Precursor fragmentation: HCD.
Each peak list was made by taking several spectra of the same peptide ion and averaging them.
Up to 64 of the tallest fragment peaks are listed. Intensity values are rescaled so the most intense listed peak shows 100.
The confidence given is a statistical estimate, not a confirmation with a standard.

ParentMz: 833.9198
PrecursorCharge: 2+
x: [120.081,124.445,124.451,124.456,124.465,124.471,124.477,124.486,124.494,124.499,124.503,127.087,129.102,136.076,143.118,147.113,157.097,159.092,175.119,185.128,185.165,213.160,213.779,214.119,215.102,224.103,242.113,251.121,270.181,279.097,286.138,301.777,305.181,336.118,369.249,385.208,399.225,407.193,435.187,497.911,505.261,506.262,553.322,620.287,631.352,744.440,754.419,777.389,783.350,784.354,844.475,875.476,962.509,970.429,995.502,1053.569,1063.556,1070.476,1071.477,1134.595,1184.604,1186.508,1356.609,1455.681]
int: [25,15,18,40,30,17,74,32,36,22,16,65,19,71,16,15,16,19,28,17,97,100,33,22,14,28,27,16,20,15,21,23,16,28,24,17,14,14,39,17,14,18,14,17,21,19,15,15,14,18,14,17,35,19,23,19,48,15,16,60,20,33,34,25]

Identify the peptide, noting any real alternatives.
IVVGIDTWYDAETGK
Assignment confidence: 0.99
Runners-up: nothing close

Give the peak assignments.
129.10 = y1-H2O, 136.08 = immonium Y, 147.11 = y1, 159.09 = immonium W, 185.17 = a2, 213.16 = b2, 270.18 = internal-VGI, 286.14 = internal-GID, 305.18 = y3, 369.25 = b4, 385.21 = internal-VGID, 505.26 = y5, 620.29 = y6, 783.35 = y7, 1070.48 = y9, 1071.48 = y9 iso1

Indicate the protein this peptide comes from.
Imidazole glycerol phosphate synthase subunit HisF (hisF, P60664), residues 125 to 139.